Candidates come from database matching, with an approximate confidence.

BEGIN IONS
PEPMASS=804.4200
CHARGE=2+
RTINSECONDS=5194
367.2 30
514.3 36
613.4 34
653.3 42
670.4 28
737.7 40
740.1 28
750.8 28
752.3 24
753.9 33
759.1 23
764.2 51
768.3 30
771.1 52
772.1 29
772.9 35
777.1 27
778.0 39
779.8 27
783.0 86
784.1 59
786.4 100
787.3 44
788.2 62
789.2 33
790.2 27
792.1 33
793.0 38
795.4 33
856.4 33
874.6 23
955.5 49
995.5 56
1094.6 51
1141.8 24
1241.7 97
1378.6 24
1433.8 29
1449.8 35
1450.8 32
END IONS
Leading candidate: [+229.1629]-HFVGWVWYER
Match confidence: 0.99
PTMs: a TMT 6/10/11-plex tag on the N-terminus
Elemental formula: C77[13C]4H107N18[15N]O16
Monoisotopic mass: 1606.8248 Da
Error: +0.4 ppm
Matched intensity: 35%
Bonds covered: 8 of 9
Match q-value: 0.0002
Source protein: Beta-glucuronidase (GUSB, P08236)
Residues: 94-103
Taxon: Homo sapiens
Measured neutral mass: 1606.825 Da
Explained peaks: 367.2 b1; 514.3 b2; 613.4 b3; 653.3 y4; 670.4 b4; 752.3 y5; 795.4 precursor-H2O²⁺; 856.4 b5; 955.5 b6; 995.5 y7; 1094.6 y8; 1141.8 b7; 1241.7 y9; 1433.8 b9

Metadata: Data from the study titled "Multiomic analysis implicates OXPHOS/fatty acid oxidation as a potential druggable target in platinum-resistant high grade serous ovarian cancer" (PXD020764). The biological material was derived from Homo sapiens. Experimental condition: material: cells; health: high grade serous ovarian cancer; extract: acetyl-lysine peptide enrichment (acetylome); multiplexed conditions: cell line pairs (platinum-sensitive and resistant), carboplatin 8 h, 24 h or vehicle, plus bridge channel. The enzyme used for digestion was trypsin. Tandem mass spectra were obtained on Orbitrap Fusion by means of CID fragmentation. Expect fragment mass errors of up to 0.5 m/z.